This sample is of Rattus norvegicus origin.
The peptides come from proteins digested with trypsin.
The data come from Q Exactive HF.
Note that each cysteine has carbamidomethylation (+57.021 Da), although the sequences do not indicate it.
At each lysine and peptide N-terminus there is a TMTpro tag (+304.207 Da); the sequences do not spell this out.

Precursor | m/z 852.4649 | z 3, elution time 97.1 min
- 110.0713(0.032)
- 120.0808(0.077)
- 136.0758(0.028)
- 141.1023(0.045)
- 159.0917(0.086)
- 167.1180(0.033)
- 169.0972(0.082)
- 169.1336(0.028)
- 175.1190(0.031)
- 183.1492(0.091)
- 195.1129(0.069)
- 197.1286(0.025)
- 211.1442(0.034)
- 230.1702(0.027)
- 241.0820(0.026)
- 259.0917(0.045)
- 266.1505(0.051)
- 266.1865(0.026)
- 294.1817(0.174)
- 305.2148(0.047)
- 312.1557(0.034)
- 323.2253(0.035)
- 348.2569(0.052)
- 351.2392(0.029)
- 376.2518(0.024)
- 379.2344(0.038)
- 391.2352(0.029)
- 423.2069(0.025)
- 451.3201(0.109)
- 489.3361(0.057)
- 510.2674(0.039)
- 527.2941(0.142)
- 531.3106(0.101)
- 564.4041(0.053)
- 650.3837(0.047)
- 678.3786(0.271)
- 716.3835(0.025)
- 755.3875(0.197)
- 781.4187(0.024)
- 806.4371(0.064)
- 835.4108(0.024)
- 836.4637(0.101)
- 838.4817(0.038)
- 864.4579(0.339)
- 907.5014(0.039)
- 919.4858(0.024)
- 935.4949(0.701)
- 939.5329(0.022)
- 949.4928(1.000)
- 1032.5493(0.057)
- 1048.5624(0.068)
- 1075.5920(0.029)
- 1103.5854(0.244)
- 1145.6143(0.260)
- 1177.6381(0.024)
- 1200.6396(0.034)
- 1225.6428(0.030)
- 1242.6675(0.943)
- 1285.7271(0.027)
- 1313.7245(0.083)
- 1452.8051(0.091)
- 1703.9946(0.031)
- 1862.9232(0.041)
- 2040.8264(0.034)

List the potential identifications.
#1 PEFWAPAPLPPVPPPMPPGTR [99%]

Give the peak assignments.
[(949.4928, "y9"), (1242.6675, "y12"), (935.4949, "b5"), (864.4579, "b4"), (678.3786, "b3"), (1145.6143, "y11"), (1103.5854, "b7"), (755.3875, "y7"), (294.1817, "int(PPV)"), (527.2941, "y5"), (836.4637, "a4"), (531.3106, "b2"), (1452.8051, "y14"), (183.1492, "int(PL-CO)"), (159.0917, "imm. W"), (1313.7245, "b9"), (169.0972, "int(AP)"), (120.0808, "imm. F"), (195.1129, "int(PP)"), (1048.5624, "y10"), (1032.5493, "b6"), (266.1505, "int(PAP)"), (650.3837, "a3"), (305.2148, "cleaved tag"), (141.1023, "int(AP-CO)"), (510.2674, "y5-NH3"), (907.5014, "a5"), (379.2344, "int(PAPL)"), (1200.6396, "b8"), (211.1442, "int(PL)"), (167.1180, "int(PP-CO)"), (175.1190, "y1"), (1225.6428, "y12-NH3"), (391.2352, "int(PPVP)"), (1075.5920, "a7"), (169.1336, "int(PV-CO)"), (1285.7271, "a9"), (197.1286, "int(PV)"), (423.2069, "int(PPPM)"), (835.4108, "y8-NH3")]

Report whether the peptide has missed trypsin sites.
Zero.

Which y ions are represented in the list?
y1, y5, y7, y9, y10, y11, y12 and y14.

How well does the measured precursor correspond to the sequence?
m/z (calc) = 852.4650; error = -0.1 ppm.

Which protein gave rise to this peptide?
IQ motif and Sec7 domain ArfGEF 2 (Iqsec2, A0A8I6GKX8), residues 543 to 563.